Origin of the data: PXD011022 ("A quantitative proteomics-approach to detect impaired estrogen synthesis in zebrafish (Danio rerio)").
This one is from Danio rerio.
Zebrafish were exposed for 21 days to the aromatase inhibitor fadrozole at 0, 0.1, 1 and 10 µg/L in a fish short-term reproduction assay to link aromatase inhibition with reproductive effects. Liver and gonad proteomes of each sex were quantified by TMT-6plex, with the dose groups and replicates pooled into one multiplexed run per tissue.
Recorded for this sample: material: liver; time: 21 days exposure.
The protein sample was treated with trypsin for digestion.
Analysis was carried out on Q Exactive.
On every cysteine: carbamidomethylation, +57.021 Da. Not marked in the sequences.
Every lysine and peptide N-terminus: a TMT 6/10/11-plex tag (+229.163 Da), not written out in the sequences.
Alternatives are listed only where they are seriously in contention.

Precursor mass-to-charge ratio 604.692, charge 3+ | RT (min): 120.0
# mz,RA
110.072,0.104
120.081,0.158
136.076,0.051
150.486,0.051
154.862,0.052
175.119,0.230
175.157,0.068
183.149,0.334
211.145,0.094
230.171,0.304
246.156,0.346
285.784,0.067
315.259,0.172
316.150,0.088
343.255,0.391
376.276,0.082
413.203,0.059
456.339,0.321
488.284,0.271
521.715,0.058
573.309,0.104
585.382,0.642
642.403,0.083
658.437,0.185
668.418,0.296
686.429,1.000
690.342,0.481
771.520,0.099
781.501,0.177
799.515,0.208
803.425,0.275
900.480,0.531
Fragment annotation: 175.119 y1, 183.149 internal-LP-CO, 211.145 internal-LP, 230.171 intact tag, 246.156 y2, 315.259 a1, 316.150 internal-LSD, 343.255 b1, 413.203 internal-PLSD, 456.339 b2, 488.284 y4, 585.382 b3, 658.437 a4, 668.418 b4-H2O, 686.429 b4, 690.342 y6, 771.520 a5, 781.501 b5-H2O, 799.515 b5, 803.425 y7, 900.480 y8
Ranked matches:
#1 LLETLLPLSDLEAR (99%)
Modifications: only the fixed ones
Calculated mass: 1811.0607 Da
Matched intensity: 88%
Backbone bonds with an ion: 11 of 13
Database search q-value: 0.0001
Source protein: Fatty acid synthase (fasn, A0AC58GYB1)
Protein's organism: Danio rerio